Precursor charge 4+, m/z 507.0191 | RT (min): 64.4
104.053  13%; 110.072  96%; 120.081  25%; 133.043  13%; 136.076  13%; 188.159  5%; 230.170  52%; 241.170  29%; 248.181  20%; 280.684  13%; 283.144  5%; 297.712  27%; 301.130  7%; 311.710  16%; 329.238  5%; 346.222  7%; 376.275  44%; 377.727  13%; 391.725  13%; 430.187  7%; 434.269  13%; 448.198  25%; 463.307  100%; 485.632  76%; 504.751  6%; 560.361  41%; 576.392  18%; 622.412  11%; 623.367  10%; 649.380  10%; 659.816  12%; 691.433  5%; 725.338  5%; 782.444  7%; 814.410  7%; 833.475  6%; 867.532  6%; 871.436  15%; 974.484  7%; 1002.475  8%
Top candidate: FYHPDK[TMT6plex]EDGMLSK[TMT6plex]
Certainty: fairly confident, 85%
Chemical formula: C86[13C]8H143N19[15N]2O26S
Error: +1.5 ppm
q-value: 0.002
Measured neutral mass: 2024.047 Da
Residues whose order the peaks leave open: F1-H3, P4-G9
What each peak is: 104.053: M immonium; 110.072: H immonium; 120.081: F immonium; 136.076: Y immonium; 230.170: tag ion; 283.144: a2; 301.130: internal YH; 376.275: y1; 430.187: b3-18; 448.198: b3; 463.307: y2; 576.392: y3; 659.816: b9^2+; 725.338: b10^2+; 814.410: internal PDK[TMT6plex]ED; 871.436: internal PDK[TMT6plex]EDG

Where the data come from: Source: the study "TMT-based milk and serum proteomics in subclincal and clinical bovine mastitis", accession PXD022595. The specimen is from Bos taurus. Sample conditions: material: serum. Digestion of the proteins employed trypsin. The instrument used was Q Exactive.